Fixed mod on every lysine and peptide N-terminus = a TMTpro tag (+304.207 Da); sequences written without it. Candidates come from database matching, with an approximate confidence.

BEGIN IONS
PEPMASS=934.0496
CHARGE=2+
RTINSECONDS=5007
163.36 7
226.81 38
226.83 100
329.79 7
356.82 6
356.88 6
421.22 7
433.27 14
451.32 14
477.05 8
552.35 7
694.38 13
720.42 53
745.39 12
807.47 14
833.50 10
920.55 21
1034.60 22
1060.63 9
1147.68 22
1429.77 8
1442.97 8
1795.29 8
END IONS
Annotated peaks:
  451.32 y1+ +K
  720.42 y4+ +PGD
  833.50 y5+ +L
  1060.63 y7+ +LN
  433.27 b1+ +Q
  694.38 b3+ +FN
  807.47 b4+ +L
  920.55 b5+ +L
  1034.60 b6+ +N
  1147.68 b7+ +L
  552.35 a2+
Peptide matches:
1) QFNLLNLPGDK, probability 99%
Modified residues: only the fixed ones
Calculated monoisotopic mass: 1866.0860 Da
Mass error: -0.7 ppm
Matched intensity: 48%
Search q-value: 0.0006
Protein's organism: Bdellovibrio bacteriovorus

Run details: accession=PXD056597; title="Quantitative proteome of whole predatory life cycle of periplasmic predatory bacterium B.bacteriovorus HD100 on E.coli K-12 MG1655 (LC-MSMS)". Sample species: Bdellovibrio bacteriovorus HD100. The sample: strain: HD100 and K-12 MG1655; material: cell pellet; genotype: wild type; medium: Ca/HEPES buffer. The protein sample was treated with trypsin for digestion. Spectrometer: Orbitrap Fusion Lumos.